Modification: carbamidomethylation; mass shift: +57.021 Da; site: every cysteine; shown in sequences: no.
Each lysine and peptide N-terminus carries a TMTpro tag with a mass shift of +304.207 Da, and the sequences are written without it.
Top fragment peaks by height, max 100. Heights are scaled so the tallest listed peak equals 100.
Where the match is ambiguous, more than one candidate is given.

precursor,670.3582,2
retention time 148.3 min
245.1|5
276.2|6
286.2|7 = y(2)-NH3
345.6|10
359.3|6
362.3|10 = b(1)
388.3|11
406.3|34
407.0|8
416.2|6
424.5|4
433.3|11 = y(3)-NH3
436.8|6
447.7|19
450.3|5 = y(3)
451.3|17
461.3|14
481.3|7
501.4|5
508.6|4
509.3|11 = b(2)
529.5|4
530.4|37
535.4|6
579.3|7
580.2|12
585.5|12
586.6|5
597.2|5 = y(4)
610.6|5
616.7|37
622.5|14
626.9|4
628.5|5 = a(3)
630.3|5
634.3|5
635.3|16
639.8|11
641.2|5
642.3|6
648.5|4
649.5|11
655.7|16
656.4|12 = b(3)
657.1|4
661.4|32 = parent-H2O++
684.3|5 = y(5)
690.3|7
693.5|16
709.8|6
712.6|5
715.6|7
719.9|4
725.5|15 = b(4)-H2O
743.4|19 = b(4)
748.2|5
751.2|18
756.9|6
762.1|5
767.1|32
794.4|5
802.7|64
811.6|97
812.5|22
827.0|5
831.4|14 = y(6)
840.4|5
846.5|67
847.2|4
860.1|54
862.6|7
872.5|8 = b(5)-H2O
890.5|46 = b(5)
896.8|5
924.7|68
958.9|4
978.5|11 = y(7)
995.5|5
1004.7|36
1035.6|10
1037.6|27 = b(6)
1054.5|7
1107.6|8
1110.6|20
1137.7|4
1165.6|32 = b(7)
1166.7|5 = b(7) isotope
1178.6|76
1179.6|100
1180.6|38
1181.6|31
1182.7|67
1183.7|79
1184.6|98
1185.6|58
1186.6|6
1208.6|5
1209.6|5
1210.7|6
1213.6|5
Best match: GFFSFFQR 0.90
Elemental formula: C60[13C]7H91N13[15N]2O14
Calculated mass: 1338.7045 Da
Mass error: -2.0 ppm
Share of listed intensity explained: 15%
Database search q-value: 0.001
Protein match: Cordon-bleu protein-like 1 (COBLL1, Q53SF7)
Residues: 239-246
Precursor neutral mass: 1338.702 Da
Order taken from the database: none

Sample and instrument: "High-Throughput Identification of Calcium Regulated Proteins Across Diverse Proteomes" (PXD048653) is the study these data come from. Biological source: Homo sapiens. Sample conditions: strain: HEK293T; material: cell lysate, soluble fraction after heating; treatment: thermal gradient 42-62 °C (PISA); fraction: 2. The protease used was trypsin. The measurements used Orbitrap Eclipse as the mass spectrometer and CID for fragmentation. The fragment scans are low resolution (about ±0.5 m/z).